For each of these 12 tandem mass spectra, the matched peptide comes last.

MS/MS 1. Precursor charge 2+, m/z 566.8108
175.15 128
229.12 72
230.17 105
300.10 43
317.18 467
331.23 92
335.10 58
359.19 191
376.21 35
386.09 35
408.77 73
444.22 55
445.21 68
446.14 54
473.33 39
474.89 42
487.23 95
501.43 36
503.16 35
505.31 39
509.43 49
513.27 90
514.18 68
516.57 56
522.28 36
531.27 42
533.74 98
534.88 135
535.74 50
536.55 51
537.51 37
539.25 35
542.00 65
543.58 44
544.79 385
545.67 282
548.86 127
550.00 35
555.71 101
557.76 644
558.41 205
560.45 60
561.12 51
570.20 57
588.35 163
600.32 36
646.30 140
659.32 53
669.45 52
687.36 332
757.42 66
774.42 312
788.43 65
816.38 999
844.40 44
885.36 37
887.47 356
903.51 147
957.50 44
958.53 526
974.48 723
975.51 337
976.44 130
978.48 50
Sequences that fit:
  (+229.16)-EQTVEAAR (secure, 99%)
Chemical formula: C44[13C]4H82N13[15N]O17 | Calculated monoisotopic mass: 1131.6087 Da | Bonds covered: 7 of 7 | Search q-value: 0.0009
Ions assigned:
175.15	y(1)+
229.12	y(2)-NH3+
300.10	y(3)-NH3+
317.18	y(3)+
331.23	a(1)+
359.19	b(1)+
487.23	b(2)+
557.76	p-H2O++
560.45	a(3)+
588.35	b(3)+
646.30	y(6)+
669.45	b(4)-H2O+
687.36	b(4)+
757.42	y(7)-NH3+
774.42	y(7)+
788.43	a(5)+
816.38	b(5)+
887.47	b(6)+
958.53	b(7)+

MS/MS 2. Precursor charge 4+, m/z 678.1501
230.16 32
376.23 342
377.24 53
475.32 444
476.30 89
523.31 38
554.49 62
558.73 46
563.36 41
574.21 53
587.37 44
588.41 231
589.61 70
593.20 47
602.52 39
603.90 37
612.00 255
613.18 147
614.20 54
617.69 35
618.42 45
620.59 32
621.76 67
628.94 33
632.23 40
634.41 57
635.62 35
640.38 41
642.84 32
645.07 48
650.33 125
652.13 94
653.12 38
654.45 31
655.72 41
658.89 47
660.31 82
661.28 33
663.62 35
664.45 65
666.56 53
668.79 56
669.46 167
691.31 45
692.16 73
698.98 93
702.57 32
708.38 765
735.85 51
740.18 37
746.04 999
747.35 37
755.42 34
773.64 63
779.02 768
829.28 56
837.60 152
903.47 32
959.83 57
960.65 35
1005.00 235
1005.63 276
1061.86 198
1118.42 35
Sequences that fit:
  (+229.16)-LK(+229.16)EMFPVIEQYGDILVK(+229.16) (secure, 99%)
Chemical formula: C119[13C]12H212N23[15N]3O32S | Calculated monoisotopic mass: 2708.5795 Da | Bonds covered: 7 of 16 | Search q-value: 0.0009 | Species: Rattus norvegicus
Ions assigned:
376.23	y(1)+
377.24	y(1)+ iso1
475.32	y(2)+
476.30	y(2)+ iso1
588.41	y(3)+
589.61	y(3)+ iso1
773.64	b(9)++
837.60	b(10)++
1005.00	b(13)++
1005.63	y(15)++
1061.86	b(14)++

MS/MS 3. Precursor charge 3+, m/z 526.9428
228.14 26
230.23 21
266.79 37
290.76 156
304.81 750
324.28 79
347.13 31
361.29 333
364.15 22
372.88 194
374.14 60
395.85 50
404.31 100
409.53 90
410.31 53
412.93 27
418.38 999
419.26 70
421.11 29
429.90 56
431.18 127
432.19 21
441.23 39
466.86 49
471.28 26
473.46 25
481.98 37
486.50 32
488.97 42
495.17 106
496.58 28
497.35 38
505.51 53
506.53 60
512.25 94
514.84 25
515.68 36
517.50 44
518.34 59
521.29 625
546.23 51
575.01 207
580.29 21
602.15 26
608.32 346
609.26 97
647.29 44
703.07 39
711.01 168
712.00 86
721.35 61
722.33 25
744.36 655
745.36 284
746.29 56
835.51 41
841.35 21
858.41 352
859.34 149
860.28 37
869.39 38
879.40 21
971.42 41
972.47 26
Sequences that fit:
  (+229.16)-GSPHINPTDANAR (secure, 99%)
Chemical formula: C63[13C]4H108N21[15N]O22 | Calculated monoisotopic mass: 1577.8113 Da | Bonds covered: 8 of 12 | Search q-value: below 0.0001 | Species: Rattus norvegicus
Ions assigned:
228.14	y(2)-H2O+
304.81	b(4)++
324.28	y(6)++
361.29	b(5)++
372.88	y(7)++
374.14	b(2)+
409.53	b(6)-H2O++ or b(6)-NH3++
418.38	b(6)++
431.18	y(4)+
432.19	y(4)+ iso1
466.86	b(7)++
471.28	b(3)+
521.29	p-H2O+++
546.23	y(5)+
575.01	b(9)++
608.32	b(4)+
609.26	b(4)+ iso1
647.29	y(6)+
721.35	b(5)+
722.33	b(5)+ iso1
744.36	y(7)+
745.36	y(7)+ iso1
835.51	b(6)+
858.41	y(8)+
859.34	y(8)+ iso1
971.42	y(9)+
972.47	y(9)+ iso1

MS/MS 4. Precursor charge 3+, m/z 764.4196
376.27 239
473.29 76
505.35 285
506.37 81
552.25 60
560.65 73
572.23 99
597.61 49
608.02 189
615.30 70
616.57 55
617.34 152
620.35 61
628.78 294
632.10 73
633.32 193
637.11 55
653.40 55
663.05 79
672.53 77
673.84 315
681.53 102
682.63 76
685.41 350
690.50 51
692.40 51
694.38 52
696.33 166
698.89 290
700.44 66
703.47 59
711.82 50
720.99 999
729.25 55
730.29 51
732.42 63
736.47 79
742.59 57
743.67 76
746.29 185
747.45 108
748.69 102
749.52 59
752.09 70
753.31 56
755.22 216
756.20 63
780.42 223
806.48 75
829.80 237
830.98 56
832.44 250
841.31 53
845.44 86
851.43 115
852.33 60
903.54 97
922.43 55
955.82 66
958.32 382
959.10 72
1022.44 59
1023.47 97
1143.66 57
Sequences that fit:
  (+229.16)-VEEVDNEVLLAAFQEK(+229.16) (probable, 90%)
Chemical formula: C97[13C]8H169N21[15N]2O33 | Calculated monoisotopic mass: 2290.2462 Da | Bonds covered: 9 of 15 | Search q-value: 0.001 | Species: Rattus norvegicus
Ions assigned:
376.27	y(1)+
505.35	y(2)+
506.37	y(2)+ iso1
572.23	b(8)++
628.78	b(9)++
633.32	y(3)+
685.41	b(10)++
720.99	b(11)++
746.29	y(11)++
780.42	y(4)+
829.80	b(13)++
851.43	y(5)+
852.33	y(5)+ iso1
922.43	y(6)+
958.32	b(15)++
1143.66	b(8)+

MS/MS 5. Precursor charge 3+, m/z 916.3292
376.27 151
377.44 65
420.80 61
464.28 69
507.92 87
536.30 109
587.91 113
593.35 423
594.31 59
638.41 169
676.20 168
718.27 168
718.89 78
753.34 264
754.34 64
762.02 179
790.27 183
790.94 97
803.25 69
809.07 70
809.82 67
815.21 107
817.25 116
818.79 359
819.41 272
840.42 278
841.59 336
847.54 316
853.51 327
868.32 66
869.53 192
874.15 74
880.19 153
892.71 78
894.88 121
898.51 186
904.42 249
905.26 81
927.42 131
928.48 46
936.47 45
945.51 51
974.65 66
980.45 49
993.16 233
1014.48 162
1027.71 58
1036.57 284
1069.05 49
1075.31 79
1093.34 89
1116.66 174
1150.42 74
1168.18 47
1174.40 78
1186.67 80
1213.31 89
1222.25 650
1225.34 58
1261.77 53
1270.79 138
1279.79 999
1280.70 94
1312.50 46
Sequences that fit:
  (+42.01)-M(+15.99)DPNC(+57.02)SC(+57.02)STGGSC(+57.02)TC(+57.02)SSSC(+57.02)GC(+57.02)K(+229.16) (secure, 99%)
Chemical formula: C96[13C]4H164N31[15N]O44S7 | Calculated monoisotopic mass: 2745.9729 Da | Bonds covered: 19 of 21 | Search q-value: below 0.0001
Ions assigned:
376.27	y(1)+
420.80	y(5)++
464.28	y(6)++
507.92	y(7)++
536.30	y(2)+
587.91	y(8)++
593.35	y(3)+
594.31	y(3)+ iso1
638.41	y(9)++
676.20	b(5)+
718.27	y(10)++
753.34	y(4)+
754.34	y(4)+ iso1
762.02	y(11)++
790.27	y(12)++
809.82	y(13)-H2O++
818.79	y(13)++
840.42	y(5)+
869.53	y(14)++
927.42	y(6)+
928.48	y(6)+ iso1
945.51	b(17)-H2O++
993.16	y(16)++
1014.48	y(7)+
1036.57	y(17)++
1093.34	b(9)-H2O+
1116.66	y(18)++
1150.42	b(10)-H2O+
1174.40	y(8)+
1186.67	b(21)++
1222.25	y(20)++
1225.34	b(11)+
1279.79	y(21)++
1312.50	b(12)+

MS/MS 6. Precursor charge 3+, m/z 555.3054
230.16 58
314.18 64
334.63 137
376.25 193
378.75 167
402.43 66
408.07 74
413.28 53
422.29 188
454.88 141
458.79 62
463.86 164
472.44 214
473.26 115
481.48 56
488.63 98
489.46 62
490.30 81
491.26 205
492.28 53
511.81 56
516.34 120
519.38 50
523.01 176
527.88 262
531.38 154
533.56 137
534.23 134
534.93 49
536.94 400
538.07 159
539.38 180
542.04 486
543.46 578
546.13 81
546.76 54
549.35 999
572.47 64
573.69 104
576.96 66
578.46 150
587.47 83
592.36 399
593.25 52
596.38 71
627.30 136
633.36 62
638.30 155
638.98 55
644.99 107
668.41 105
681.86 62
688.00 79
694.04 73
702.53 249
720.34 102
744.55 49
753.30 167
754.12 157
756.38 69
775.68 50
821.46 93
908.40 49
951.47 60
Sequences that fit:
  (+229.16)-IFHESTQTDK(+229.16) (secure, 99%)
Chemical formula: C68[13C]8H120N16[15N]2O23 | Calculated monoisotopic mass: 1662.8983 Da | Bonds covered: 8 of 9 | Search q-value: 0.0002 | Species: Rattus norvegicus
Ions assigned:
314.18	b(3)++
376.25	y(1)+
378.75	b(4)++
422.29	b(5)++
454.88	y(6)++
463.86	b(6)-H2O++
490.30	b(2)+
491.26	y(2)+
492.28	y(2)+ iso1
519.38	y(7)++
527.88	b(7)-H2O++
536.94	b(7)++
549.35	p-H2O+++
578.46	b(8)-H2O++
587.47	b(8)++
592.36	y(3)+
593.25	y(3)+ iso1
627.30	b(3)+
644.99	b(9)++
720.34	y(4)+
756.38	b(4)+
821.46	y(5)+
908.40	y(6)+

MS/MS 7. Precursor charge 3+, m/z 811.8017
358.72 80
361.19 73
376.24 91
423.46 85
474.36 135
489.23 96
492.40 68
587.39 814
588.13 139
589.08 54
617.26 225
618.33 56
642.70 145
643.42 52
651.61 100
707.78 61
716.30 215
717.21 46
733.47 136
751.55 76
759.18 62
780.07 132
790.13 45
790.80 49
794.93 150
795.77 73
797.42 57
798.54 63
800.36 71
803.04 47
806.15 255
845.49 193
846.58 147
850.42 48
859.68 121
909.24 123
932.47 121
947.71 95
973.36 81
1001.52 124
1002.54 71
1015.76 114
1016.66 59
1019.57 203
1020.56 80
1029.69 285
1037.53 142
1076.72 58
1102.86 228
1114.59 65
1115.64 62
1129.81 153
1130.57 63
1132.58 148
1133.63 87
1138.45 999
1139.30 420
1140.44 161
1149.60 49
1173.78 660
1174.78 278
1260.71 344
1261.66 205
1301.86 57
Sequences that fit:
  (+229.16)-MQQVESSLQPETLK(+229.16)K(+229.16) (secure, 99%)
Chemical formula: C98[13C]12H188N23[15N]3O32S | Calculated monoisotopic mass: 2432.3917 Da | Bonds covered: 13 of 14 | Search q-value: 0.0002
Ions assigned:
361.19	b(1)+
376.24	y(1)+
474.36	y(4)++
489.23	b(2)+
587.39	y(6)++
617.26	b(3)+
618.33	b(3)+ iso1
651.61	y(7)++
716.30	b(4)+
717.21	b(4)+ iso1
733.47	y(2)+
751.55	y(9)++
806.15	p-H2O+++
845.49	b(5)+
859.68	y(11)++
909.24	y(12)++
932.47	b(6)+
947.71	y(4)+
973.36	y(13)++
1001.52	b(7)-H2O+
1002.54	b(7)-H2O+ iso1
1019.57	b(7)+
1020.56	b(7)+ iso1
1029.69	b(14)++
1037.53	y(14)++
1076.72	y(5)+
1114.59	b(8)-H2O+
1132.58	b(8)+
1133.63	b(8)+ iso1
1173.78	y(6)+
1174.78	y(6)+ iso1
1260.71	b(9)+
1261.66	b(9)+ iso1
1301.86	y(7)+

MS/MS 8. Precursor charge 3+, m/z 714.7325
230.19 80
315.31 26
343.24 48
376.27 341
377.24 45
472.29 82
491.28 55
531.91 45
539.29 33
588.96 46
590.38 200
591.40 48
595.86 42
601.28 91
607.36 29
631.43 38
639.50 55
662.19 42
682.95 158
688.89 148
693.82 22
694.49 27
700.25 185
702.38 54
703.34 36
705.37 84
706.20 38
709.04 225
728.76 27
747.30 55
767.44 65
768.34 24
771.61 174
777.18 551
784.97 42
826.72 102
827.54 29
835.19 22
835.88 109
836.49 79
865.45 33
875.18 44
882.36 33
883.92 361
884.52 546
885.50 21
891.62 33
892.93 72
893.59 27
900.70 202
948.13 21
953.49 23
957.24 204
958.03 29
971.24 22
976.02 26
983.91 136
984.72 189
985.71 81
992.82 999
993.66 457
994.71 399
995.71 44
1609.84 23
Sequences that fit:
  (+229.16)-LEETYTNK(+229.16)DVDK(+229.16) (secure, 99%)
Chemical formula: C86[13C]12H159N18[15N]3O31 | Calculated monoisotopic mass: 2141.1824 Da | Bonds covered: 10 of 11 | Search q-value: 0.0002 | Species: Rattus norvegicus
Ions assigned:
315.31	a(1)+
343.24	b(1)+
376.27	y(1)+
377.24	y(1)+ iso1
472.29	b(2)+
491.28	y(2)+
588.96	y(6)++
590.38	y(3)+
591.40	y(3)+ iso1
601.28	b(3)+
639.50	y(7)++
702.38	b(4)+
705.37	y(4)+
706.20	y(4)+ iso1
709.04	p-H2O+++
771.61	y(9)++
777.18	b(9)++
826.72	b(10)++
835.88	y(10)++
865.45	b(5)+
883.92	b(11)++
891.62	y(11)-H2O++
900.70	y(11)++

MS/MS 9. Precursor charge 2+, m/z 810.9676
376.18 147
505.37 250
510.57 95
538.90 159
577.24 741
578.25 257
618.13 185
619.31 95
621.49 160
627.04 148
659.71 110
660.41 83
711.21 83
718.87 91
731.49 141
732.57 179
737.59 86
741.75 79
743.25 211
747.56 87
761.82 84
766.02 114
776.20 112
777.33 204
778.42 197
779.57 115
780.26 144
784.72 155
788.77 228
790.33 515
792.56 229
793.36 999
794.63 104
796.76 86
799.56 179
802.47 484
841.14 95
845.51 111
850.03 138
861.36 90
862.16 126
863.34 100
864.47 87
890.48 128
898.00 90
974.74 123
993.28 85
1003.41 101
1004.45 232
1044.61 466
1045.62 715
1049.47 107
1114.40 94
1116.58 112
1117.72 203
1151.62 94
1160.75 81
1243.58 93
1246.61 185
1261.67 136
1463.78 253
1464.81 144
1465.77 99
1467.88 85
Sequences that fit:
  (+229.16)-MTDAELIIEK(+229.16) (probable, 95%)
Chemical formula: C66[13C]8H127N13[15N]2O22S | Calculated monoisotopic mass: 1619.9210 Da | Bonds covered: 6 of 9 | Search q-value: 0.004
Ions assigned:
376.18	y(1)+
505.37	y(2)+
577.24	b(3)+
578.25	b(3)+ iso1
731.49	y(4)+
777.33	b(5)+
890.48	b(6)+
1003.41	b(7)+
1044.61	y(7)+
1116.58	b(8)+

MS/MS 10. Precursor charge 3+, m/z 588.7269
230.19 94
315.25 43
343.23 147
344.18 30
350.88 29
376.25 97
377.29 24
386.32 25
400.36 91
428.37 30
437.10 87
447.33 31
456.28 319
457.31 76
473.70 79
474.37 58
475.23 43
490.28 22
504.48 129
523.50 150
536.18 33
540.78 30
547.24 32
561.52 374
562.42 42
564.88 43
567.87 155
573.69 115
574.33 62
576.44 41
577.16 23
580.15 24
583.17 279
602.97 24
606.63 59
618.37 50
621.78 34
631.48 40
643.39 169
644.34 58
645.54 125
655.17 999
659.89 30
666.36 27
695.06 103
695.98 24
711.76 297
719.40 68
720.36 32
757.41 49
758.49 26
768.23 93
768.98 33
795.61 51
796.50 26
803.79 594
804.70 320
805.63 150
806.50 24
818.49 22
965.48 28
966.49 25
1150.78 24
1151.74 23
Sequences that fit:
  (+229.16)-LLPPK(+229.16)NPAVK(+229.16) (secure, 99%)
Chemical formula: C75[13C]12H149N16[15N]3O18 | Calculated monoisotopic mass: 1763.1642 Da | Bonds covered: 7 of 9 | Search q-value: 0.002 | Species: Rattus norvegicus
Ions assigned:
315.25	a(1)+
343.23	b(1)+
376.25	y(1)+
377.29	y(1)+ iso1
428.37	a(2)+
437.10	y(8)+++
456.28	b(2)+
504.48	b(5)++
561.52	b(6)++
606.63	y(7)++
643.39	y(4)+
644.34	y(4)+ iso1
645.54	b(8)++
655.17	y(8)++
695.06	b(9)++
711.76	y(9)++
757.41	y(5)+
758.49	y(5)+ iso1

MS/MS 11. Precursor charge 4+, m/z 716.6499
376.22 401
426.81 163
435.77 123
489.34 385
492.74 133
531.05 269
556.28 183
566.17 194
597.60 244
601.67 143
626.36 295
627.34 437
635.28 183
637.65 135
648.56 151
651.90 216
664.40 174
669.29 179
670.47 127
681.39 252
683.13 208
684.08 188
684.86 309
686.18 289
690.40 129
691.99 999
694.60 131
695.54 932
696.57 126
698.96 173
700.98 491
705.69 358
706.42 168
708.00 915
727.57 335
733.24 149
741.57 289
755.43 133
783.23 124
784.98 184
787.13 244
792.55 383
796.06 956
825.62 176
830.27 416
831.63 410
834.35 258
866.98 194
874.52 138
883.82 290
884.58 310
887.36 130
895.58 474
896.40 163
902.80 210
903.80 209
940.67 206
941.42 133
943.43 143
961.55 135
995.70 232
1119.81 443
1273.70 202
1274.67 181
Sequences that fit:
  (+229.16)-INVASC(+57.02)SLGAAHASVVLTQEHLK(+229.16) (secure, 99%)
Chemical formula: C119[13C]8H213N33[15N]2O37S | Calculated monoisotopic mass: 2862.5791 Da | Bonds covered: 17 of 22 | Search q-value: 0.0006
Ions assigned:
376.22	y(1)+
489.34	y(2)+
492.74	y(6)++
556.28	b(3)+
597.60	y(15)+++
626.36	y(3)+
627.34	b(4)+
635.28	y(16)+++
648.56	y(9)++
691.99	y(10)++
705.69	b(12)++
727.57	y(11)++
741.57	b(13)++
755.43	y(4)+
784.98	b(14)++
792.55	b(21)+++
796.06	y(12)++
825.62	b(15)-H2O++
830.27	b(22)+++
831.63	y(13)++
834.35	b(15)++
866.98	y(14)++
874.52	b(6)+
895.58	y(15)++
940.67	b(17)++
943.43	b(7)-H2O+
961.55	b(7)+
995.70	y(17)++
1119.81	b(20)++
1273.70	b(11)+
1274.67	b(11)+ iso1

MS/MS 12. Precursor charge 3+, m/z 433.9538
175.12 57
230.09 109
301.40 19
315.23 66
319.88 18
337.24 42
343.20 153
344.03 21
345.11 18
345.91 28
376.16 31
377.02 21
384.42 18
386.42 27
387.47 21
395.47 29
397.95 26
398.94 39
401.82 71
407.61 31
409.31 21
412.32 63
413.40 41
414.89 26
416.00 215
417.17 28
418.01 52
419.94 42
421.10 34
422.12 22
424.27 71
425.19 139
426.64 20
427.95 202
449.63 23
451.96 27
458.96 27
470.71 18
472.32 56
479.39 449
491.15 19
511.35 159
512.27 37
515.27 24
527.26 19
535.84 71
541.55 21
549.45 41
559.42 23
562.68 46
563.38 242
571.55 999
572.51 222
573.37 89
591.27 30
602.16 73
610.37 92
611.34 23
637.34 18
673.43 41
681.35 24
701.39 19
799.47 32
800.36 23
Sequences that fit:
  (+229.16)-LPAVASK(+229.16)R (probable, 95%)
Chemical formula: C53[13C]8H108N14[15N]2O14 | Calculated monoisotopic mass: 1298.8440 Da | Bonds covered: 5 of 7 | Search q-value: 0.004 | Species: Rattus norvegicus
Ions assigned:
175.12	y(1)+
315.23	a(1)+
343.20	b(1)+
345.91	y(4)++
412.32	a(2)+
427.95	p-H2O+++
479.39	y(7)++
511.35	b(3)+
512.27	b(3)+ iso1
563.38	b(7)++
610.37	b(4)+
611.34	b(4)+ iso1
681.35	b(5)+

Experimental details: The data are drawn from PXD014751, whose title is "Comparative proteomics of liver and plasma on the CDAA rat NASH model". The sample comes from Rattus norvegicus. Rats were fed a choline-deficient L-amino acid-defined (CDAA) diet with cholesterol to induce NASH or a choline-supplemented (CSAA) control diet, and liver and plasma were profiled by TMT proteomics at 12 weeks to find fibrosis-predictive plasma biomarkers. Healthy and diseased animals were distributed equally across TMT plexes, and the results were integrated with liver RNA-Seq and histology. Sample conditions: strain: Han Wistar (RjHan:WI); time: 12 weeks on diet; diet: CDAA and CSAA animals mixed in one TMT plex. The peptides come from proteins digested with trypsin. Mass spectrometer: Orbitrap Fusion Lumos. Fragmentation method: CID. The fragment scans are low resolution (about ±0.5 m/z).